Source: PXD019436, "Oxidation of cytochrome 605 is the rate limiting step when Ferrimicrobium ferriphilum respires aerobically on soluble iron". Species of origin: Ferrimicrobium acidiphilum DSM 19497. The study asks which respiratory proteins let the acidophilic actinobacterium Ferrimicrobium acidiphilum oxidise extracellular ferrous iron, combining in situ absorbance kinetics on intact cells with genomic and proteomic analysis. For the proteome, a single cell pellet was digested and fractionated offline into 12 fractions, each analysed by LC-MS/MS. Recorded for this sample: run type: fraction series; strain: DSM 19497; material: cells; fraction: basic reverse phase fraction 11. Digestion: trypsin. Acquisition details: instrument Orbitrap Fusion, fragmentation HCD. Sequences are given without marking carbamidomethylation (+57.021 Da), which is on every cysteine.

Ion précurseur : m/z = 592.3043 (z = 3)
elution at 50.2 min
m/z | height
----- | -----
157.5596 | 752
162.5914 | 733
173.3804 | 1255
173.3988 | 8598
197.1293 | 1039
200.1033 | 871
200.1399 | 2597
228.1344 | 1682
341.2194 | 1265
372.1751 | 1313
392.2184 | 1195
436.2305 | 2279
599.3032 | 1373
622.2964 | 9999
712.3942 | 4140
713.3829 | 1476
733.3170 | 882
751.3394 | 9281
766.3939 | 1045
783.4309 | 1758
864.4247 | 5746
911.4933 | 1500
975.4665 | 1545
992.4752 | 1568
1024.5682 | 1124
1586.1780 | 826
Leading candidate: NLLQ[Deamidated]ELAQLEGEFNR [fairly high]
Modifications: deamidation on Q4 | Calculated monoisotopic mass: 1773.8897 Da | Precursor error: +0.8 ppm | Share of listed intensity explained: 76% | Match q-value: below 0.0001 | Observed mass: 1773.891 Da | Order taken from the database: N1-L2, Q4-E5, G11-E12, F13-R15
Identified fragments: 622.30: y5, 751.34: y6, 864.42: y7, 712.39: b6, 200.14: a2, 436.23: y3, 783.43: b7, 228.13: b2, 992.48: y8, 975.47: y8-17, 911.49: b8, 599.30: b5, 372.18: int(LQ[Deamidated]E), 341.22: b3, 1024.57: b9, 766.39: b7-17, 733.32: y6-18, 200.10: int(AQ)